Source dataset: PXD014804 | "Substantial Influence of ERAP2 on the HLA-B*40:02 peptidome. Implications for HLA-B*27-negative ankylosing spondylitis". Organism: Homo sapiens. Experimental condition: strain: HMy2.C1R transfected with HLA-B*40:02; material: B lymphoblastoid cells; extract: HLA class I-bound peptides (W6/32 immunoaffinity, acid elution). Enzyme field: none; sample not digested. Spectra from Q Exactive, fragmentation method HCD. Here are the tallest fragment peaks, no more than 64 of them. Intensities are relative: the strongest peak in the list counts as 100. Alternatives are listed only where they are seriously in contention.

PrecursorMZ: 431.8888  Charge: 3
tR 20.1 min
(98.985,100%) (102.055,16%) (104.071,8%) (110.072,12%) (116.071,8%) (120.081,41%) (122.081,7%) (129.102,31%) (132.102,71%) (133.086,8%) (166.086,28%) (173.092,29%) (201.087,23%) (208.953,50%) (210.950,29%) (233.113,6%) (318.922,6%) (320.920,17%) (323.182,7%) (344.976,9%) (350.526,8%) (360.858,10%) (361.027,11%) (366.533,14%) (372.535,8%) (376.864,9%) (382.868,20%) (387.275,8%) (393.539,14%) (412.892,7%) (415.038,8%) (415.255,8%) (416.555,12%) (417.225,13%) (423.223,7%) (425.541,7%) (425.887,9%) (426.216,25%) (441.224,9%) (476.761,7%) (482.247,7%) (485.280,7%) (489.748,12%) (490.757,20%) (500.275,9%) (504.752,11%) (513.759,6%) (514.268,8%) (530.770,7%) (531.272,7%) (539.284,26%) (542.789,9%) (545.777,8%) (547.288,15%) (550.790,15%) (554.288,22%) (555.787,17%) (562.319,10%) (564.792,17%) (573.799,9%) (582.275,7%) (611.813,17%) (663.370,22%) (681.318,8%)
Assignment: AERKQERETF
Match probability: 0.99
Mods: none; Formula: C54H88N18O19; Calculated mass: 1292.6473 Da; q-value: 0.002; From protein: Transcriptional regulator ATRX (ATRX, P46100); Protein's organism: Homo sapiens; Observed mass: 1292.645 Da
Labelled peaks:
102.055 → Imm-E
120.081 → Imm-F
166.086 → y1+
173.092 → a2+
201.087 → b2+
425.887 → precursor-H2O+++
426.216 → precursor-NH3+++
485.280 → b4+
514.268 → b8++
547.288 → y8++
555.787 → b9-H2O++
564.792 → b9++
611.813 → y9++
681.318 → y5+